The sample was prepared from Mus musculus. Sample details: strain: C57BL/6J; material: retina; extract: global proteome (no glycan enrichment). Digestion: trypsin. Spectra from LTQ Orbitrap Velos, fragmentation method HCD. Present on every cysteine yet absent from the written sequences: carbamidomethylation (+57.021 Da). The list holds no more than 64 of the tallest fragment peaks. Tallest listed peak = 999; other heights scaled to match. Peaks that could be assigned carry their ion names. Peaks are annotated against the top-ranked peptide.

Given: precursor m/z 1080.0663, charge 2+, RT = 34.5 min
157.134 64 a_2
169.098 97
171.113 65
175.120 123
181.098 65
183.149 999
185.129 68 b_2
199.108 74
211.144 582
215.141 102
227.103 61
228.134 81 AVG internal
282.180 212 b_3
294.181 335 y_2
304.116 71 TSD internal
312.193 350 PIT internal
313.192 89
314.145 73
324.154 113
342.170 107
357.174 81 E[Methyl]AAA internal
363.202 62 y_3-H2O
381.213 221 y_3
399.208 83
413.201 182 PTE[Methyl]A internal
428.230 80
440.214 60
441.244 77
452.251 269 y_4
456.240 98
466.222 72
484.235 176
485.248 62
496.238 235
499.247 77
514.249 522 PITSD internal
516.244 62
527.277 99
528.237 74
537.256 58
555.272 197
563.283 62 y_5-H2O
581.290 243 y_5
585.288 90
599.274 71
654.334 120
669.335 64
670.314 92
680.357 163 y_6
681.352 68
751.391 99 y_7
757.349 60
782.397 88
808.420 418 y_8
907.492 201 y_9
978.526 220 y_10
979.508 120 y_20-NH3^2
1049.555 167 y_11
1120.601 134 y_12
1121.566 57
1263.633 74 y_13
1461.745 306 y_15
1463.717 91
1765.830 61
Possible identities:
- LAPITSDPTE[Methyl]AAAVGAVEASFK (very likely)
Formula: C96H155N23O33; Calculated monoisotopic mass: 2158.1158 Da; Mass error: +1.1 ppm; Cleavages seen: 15 of 21; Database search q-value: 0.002; Source protein: Pyruvate kinase PKM (Pkm, P52480); Location: 401-422; Protein's organism: Mus musculus; Precursor neutral mass: 2158.118 Da; Residues the ladder does not order: L1-A2, I4-D7, P8-T9, F21-K22